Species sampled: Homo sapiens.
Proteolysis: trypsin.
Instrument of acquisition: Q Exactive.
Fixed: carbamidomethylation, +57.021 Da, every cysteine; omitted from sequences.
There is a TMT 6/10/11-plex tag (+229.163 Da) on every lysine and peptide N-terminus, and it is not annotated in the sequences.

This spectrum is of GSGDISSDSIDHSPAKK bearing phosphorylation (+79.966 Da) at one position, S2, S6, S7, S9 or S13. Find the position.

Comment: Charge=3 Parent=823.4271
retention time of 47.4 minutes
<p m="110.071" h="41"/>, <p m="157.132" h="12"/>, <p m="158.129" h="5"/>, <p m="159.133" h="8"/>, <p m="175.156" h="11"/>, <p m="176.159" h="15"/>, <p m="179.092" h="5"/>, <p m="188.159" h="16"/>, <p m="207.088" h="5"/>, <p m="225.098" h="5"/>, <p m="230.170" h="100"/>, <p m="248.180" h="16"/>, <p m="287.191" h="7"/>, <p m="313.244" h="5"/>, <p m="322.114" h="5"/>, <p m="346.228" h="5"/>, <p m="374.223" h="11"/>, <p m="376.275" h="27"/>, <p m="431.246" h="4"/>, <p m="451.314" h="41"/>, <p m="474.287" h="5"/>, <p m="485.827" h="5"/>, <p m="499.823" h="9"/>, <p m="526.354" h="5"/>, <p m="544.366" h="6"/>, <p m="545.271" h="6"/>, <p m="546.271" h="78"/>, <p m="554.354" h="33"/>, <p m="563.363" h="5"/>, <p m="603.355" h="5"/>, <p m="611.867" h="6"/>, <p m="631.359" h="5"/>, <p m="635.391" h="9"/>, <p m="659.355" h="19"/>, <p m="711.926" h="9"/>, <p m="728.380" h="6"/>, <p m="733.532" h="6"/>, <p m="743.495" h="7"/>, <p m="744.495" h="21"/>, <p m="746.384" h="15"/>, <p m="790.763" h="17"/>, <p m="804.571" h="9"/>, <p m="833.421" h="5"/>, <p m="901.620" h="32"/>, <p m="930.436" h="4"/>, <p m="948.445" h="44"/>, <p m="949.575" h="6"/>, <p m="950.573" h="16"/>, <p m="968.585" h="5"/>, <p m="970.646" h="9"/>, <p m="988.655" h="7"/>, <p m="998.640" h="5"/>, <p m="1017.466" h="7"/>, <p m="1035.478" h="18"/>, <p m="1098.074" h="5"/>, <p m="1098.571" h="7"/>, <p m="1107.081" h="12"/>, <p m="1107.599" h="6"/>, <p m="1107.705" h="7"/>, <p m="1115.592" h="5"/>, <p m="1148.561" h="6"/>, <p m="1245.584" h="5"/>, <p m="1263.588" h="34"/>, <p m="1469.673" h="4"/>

Assigned site S13: GSGDISSDSIDHS[Phospho]PAKK. When tested against b9 at 1035.478, b10 at 1148.561 and b11 at 1263.588, the placement at S13 holds and the placement at S9 does not. A modification at S13 accounts for b8 at 948.445, b9 at 1035.478 and b11 at 1263.588, whereas one at S7 does not. There is a fit between b8 at 948.445, b9 at 1035.478 and b11 at 1263.588 and S13, and none between b8 at 948.445, b9 at 1035.478 and b11 at 1263.588 and S6.

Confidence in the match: secure, 99%
Marked peaks:
- immonium H, 110.071
- whole tag, 230.170
- b1, 287.191
- a2, 346.228
- b2, 374.223
- y1, 376.275
- b3, 431.246
- y4^2, 451.314
- y5-H3PO4^2, 485.827
- int PAK, 526.354
- b4, 546.271
- y6-H3PO4^2, 554.354
- y7-H3PO4^2, 611.867
- a5, 631.359
- b5, 659.355
- y9-H3PO4^2, 711.926
- b6-H2O, 728.380
- y2, 733.532
- b6, 746.384
- parent-H3PO4^3, 790.763
- y3, 804.571
- b7, 833.421
- y4, 901.620
- b8-H2O, 930.436
- b8, 948.445
- y5-H3PO4, 970.646
- b9-H2O, 1017.466
- b9, 1035.478
- y6-H3PO4, 1107.705
- b10, 1148.561
- b11-H2O, 1245.584
- b11, 1263.588
- b13-H3PO4, 1469.673